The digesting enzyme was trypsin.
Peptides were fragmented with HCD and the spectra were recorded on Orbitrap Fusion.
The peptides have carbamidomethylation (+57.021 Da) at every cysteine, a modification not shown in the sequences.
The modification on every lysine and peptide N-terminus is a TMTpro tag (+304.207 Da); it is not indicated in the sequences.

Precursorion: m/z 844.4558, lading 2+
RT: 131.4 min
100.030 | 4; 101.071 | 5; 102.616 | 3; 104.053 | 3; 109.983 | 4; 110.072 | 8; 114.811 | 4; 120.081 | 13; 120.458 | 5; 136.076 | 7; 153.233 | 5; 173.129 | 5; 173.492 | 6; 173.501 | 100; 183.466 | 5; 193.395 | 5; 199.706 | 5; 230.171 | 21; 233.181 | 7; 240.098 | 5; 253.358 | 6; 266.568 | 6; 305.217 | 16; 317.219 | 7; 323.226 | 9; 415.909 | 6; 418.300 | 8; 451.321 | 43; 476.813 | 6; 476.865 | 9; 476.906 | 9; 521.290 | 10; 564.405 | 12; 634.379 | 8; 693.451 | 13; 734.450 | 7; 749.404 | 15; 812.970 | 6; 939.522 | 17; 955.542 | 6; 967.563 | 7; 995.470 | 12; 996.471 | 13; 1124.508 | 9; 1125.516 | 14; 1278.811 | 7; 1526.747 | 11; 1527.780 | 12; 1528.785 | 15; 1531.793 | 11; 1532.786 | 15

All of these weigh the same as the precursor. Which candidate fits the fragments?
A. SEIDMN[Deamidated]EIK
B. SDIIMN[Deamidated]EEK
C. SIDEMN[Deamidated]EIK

It is A, SEIDMN[Deamidated]EIK. Matched b and y ions: 9 for A, 1 for B and 7 for C.

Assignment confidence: 99%
Fragment matches: y1 451.321 | y5 939.522 | tag ion 305.217 | b4 749.404 | b6 M+1 996.471 | y3 693.451 | b6 995.470 | y2 564.405 | b2 521.290 | b7 1124.508 | b3 634.379 | M immonium 104.053